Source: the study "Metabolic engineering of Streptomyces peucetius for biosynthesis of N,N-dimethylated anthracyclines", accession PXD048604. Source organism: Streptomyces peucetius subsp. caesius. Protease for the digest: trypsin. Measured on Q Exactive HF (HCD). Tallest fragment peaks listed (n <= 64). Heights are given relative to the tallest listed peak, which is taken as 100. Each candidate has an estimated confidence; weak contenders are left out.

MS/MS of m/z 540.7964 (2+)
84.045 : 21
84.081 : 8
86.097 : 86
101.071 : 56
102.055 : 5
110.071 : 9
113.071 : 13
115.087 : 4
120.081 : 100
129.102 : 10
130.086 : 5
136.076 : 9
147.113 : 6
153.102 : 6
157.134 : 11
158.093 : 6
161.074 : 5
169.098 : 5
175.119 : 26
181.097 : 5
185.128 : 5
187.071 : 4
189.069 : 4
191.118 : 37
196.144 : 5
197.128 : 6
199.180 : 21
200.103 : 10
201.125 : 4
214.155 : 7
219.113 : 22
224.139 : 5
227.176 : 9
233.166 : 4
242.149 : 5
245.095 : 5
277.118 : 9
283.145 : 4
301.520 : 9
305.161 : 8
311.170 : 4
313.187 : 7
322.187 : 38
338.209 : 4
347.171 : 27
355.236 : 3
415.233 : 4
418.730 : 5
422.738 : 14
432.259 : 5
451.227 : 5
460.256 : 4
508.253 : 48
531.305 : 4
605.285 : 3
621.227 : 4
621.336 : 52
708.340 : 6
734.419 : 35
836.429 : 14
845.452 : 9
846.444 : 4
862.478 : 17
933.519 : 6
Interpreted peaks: 84.045 -> immonium E-H2O, 86.097 -> immonium L/I, 101.071 -> immonium Q, 102.055 -> immonium E, 120.081 -> immonium F, 158.093 -> y1-NH3, 175.119 -> y1, 187.071 -> int(GE), 191.118 -> a2, 199.180 -> int(LL-CO), 200.103 -> int(AQ), 214.155 -> int(QL-CO), 219.113 -> b2, 227.176 -> int(LL), 242.149 -> int(QL), 277.118 -> int(EF), 305.161 -> y2-NH3, 311.170 -> y5^2, 313.187 -> int(AQL), 322.187 -> y2, 347.171 -> b3, 355.236 -> int(QLL), 422.738 -> y7-H2O^2, 432.259 -> a4, 451.227 -> y3, 460.256 -> b4, 508.253 -> y4, 621.336 -> y5, 734.419 -> y6, 845.452 -> y7-NH3, 862.478 -> y7, 933.519 -> y8
Possible identities: {"FAQLLGEFR": 0.99}
PTMs: none | Elemental formula: C51H77N13O13 | Calculated mass: 1079.5764 Da | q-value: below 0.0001 | Order not shown by the fragments: none